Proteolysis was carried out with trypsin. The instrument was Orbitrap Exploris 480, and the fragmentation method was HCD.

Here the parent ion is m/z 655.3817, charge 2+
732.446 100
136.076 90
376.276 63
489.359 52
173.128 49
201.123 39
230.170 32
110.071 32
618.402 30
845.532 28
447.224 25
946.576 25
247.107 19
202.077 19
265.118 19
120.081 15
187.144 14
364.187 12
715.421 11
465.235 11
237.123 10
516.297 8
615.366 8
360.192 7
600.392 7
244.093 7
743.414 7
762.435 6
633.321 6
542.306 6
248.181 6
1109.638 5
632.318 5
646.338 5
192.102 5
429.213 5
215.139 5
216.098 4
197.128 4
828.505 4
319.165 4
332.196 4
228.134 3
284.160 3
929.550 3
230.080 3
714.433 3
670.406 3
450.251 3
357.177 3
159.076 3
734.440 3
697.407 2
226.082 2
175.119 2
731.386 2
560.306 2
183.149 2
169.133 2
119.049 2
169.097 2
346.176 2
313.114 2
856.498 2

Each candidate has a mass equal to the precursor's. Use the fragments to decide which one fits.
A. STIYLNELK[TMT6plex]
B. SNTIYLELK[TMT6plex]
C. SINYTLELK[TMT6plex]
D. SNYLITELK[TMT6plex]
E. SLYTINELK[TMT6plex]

Answer: E

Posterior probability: 0.99
Peak annotations: imm. Y = 136.076, a2 = 173.128, internal TI-CO = 187.144, internal TI-H2O = 197.128, b2 = 201.123, internal TI = 215.139, internal NE-CO = 216.098, internal NE-H2O = 226.082, internal IN = 228.134, tag ion = 230.170, internal YT-CO = 237.123, internal NE = 244.093, internal YT-H2O = 247.107, internal YT = 265.118, b3-H2O = 346.176, internal INE = 357.177, b3 = 364.187, y1 = 376.276, b4-H2O = 447.224, b4 = 465.235, y2 = 489.359, b5-H2O = 560.306, y3-H2O = 600.392, y3 = 618.402, y4-H2O = 714.433, y4-NH3 = 715.421, y4 = 732.446, y5-NH3 = 828.505, y5 = 845.532, y6-NH3 = 929.550, y6 = 946.576, y7 = 1109.638